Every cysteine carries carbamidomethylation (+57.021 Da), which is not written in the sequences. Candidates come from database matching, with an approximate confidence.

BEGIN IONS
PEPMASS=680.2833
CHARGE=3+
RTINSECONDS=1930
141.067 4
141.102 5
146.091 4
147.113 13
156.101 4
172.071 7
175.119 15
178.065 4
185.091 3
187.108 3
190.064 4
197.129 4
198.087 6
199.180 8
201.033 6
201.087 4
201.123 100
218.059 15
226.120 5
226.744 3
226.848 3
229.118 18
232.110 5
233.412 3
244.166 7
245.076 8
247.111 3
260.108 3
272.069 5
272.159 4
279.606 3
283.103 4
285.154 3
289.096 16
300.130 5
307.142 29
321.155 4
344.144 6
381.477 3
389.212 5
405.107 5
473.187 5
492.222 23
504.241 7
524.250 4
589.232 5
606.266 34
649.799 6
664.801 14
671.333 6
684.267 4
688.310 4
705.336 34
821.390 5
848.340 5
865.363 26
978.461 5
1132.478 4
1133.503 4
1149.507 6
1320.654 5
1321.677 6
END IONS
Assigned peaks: a2+ = 201.123, y6+ = 705.336, y5+ = 606.266, y2+ = 307.142, y7+ = 865.363, y4+ = 492.222, b2+ = 229.118, CQ internal = 289.096, y1+ = 147.113, DE internal = 245.076, GN internal = 172.071, y10+ = 1149.507, b3+ = 344.144, DEC internal = 405.107, QGN internal = 300.130, b4+ = 473.187, CV-CO internal = 232.110, y7-NH3+ = 848.340, y10-NH3+ = 1132.478, y6-NH3+ = 688.310, CV internal = 260.108, GNL internal = 285.154
Proposed peptides:
- DIDECQQGNLCVNGQCK selected as M+1 - 0.90
Calculated mass: 2036.8350 Da; Matched intensity: 63%; Cleavages seen: 10 of 16; From protein: Latent-transforming growth factor beta-binding protein 1 (LTBP1, Q14766); Residues the ladder does not order: D1-I2, C5-Q7, G8-L10, G14-Q15

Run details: The sample under study is from Homo sapiens. Sample details: clinical group: rheumatoid arthritis; material: CD14+ monocytes; treatment: tocilizumab; time: 4 months; method: LC-MS/MS Q Exactive. Digestion was done with trypsin. Precursors were fragmented using HCD.